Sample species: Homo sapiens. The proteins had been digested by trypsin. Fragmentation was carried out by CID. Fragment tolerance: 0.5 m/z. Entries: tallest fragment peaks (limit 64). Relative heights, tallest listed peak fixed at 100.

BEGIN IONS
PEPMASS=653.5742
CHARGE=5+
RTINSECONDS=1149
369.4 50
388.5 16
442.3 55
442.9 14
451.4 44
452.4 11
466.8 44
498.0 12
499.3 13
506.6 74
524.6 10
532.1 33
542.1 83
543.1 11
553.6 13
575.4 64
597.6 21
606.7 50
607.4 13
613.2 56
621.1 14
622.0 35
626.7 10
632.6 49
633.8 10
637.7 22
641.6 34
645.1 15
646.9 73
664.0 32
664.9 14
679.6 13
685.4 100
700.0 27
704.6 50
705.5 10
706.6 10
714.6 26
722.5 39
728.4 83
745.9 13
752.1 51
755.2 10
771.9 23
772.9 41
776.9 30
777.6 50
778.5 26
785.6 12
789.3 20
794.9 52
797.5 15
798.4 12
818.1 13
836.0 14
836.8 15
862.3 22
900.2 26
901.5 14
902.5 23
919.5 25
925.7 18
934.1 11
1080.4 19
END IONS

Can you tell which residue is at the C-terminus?
Lysine (K)

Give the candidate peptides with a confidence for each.
[TMTpro]-RK[TMTpro]PDYEPVENTDEAQK[TMTpro]K[TMTpro]
Probability correct: 98%

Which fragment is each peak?
685.4 is b12^3, 728.4 is b13^3, 646.9 is b11^3, 613.2 is b10^3, 752.1 is b14^3, 451.4 is y1, 532.1 is b8^3, 664.0 is y6^2, 714.6 is y7^2 or y13-H2O^3, 919.5 is b10^2, 771.9 is y8^2, 862.3 is b9^2, 1080.4 is y13^2, 797.5 is b8^2, 836.0 is y9^2, 553.6 is b4^2, 452.4 is y1 iso1, 934.1 is y11^2

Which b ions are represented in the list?
b4, b8, b9, b10, b11, b12, b13 and b14.

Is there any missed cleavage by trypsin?
2 found, after R1 and K16.